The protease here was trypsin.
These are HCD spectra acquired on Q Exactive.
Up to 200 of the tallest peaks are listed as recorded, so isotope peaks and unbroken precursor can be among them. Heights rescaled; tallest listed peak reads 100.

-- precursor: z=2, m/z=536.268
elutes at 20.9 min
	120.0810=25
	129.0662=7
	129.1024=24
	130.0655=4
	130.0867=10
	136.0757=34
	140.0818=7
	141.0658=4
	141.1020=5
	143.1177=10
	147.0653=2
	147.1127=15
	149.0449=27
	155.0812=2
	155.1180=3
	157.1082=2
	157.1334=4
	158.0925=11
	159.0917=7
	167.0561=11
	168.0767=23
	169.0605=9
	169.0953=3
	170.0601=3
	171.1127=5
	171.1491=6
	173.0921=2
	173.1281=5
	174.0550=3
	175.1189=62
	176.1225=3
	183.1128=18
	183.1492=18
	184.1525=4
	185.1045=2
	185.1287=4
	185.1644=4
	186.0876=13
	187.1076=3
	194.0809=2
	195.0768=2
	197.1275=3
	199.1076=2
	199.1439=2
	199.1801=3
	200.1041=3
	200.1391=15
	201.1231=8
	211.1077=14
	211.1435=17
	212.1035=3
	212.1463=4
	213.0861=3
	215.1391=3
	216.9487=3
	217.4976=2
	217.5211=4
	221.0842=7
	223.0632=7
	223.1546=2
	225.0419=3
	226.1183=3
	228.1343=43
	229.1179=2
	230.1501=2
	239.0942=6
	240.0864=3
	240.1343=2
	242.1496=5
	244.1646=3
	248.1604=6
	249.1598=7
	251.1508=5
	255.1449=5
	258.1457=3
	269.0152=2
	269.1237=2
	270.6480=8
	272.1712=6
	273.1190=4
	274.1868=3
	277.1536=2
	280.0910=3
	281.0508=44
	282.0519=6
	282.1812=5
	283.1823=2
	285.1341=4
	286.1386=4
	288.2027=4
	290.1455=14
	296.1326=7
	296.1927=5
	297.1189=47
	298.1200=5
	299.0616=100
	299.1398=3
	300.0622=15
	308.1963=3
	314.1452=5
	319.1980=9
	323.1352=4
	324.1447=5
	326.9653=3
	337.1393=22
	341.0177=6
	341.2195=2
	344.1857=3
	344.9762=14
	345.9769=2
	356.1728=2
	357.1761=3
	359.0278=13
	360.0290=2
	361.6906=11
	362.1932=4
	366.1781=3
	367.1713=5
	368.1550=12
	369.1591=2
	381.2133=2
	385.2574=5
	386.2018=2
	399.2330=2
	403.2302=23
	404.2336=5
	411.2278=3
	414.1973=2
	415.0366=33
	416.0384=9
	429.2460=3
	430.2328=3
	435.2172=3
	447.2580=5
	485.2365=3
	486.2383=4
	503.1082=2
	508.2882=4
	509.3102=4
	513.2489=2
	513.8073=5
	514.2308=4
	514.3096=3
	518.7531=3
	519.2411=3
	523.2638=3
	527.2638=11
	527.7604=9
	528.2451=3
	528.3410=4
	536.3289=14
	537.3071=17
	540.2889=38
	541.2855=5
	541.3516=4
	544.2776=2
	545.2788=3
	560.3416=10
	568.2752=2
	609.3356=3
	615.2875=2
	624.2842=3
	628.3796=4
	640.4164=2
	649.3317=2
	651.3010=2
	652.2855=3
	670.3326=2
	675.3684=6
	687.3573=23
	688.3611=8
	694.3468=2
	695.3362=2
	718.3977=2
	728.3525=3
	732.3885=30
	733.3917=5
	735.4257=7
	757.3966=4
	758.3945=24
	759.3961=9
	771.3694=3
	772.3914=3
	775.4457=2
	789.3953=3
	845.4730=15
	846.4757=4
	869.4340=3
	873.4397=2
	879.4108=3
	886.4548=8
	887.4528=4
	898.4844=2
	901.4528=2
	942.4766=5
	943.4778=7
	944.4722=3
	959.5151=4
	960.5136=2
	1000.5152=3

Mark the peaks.
y1 +R 175.12
y2 +D 290.15
y3 +L 403.23
y4 +H 540.29
y4++ 270.65
y5 +F 687.36
y5++ 344.19
y6 +A 758.39
y7 +Q 886.45
y8 +G 943.48
b2 +QG 186.09
b3 +Q 314.15
y1-H2O 157.11
y2-NH3 273.12
y3-NH3 386.20
y4-NH3 523.26
y5-NH3 670.33
y7-NH3 869.43
y7-NH3++ 435.22
b2-H2O 168.08
b2-NH3 169.06
b3-H2O 296.13
b3-NH3 297.12
b4-H2O 367.17
b4-NH3 368.16
b6-H2O 651.30
b6-NH3 652.29
b8-H2O 879.41
a2 158.09
precursor-H2O++ 527.26
AFH internal 356.17
HLD internal 366.18
FHLD internal 513.25
imm(F) 120.08
y1 iso1 176.12
b3-NH3 iso1 298.12
b4-NH3 iso1 369.16
y3 iso1 404.23
precursor-H2O++ iso1 527.76
y5 iso1 688.36
y6 iso1 759.40
y7 iso1 887.45

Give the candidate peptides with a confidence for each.
QGQAFHLDR, probability 99%

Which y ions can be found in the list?
y1, y2, y3, y4, y5, y6, y7 and y8.

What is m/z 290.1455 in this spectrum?
Peak m/z 290.1455 -> y2: the last 2 residues (DR), charge 1+.